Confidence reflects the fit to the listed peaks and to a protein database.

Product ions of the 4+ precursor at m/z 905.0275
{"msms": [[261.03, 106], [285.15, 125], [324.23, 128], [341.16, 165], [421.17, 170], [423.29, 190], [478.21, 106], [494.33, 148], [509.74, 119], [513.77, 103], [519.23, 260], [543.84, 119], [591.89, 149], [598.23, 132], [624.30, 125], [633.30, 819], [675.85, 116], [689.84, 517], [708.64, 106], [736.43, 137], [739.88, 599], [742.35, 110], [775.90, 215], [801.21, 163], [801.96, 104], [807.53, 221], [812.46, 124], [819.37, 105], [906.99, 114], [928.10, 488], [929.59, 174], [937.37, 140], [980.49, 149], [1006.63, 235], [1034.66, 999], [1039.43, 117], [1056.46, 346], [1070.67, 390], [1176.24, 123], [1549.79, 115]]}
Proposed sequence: GPWPC(+57.02)ENLTPLLVAGGVAVATIALILGVAFLARKK with an M+1 precursor
Match confidence: 55%
Alternative assignments: none
Fragment ions:
- 324.23: PLL internal
- 341.16: b3
- 494.33: PLLVA internal
- 598.23: b5
- 807.53: y15++
- 928.10: y18++
- 937.37: b8-NH3
- 1034.66: y21++
- 1176.24: y24++

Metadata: Sample from Rattus norvegicus. Proteins were cut into peptides with trypsin. Spectra were acquired on Bruker Daltonics timsTOF series.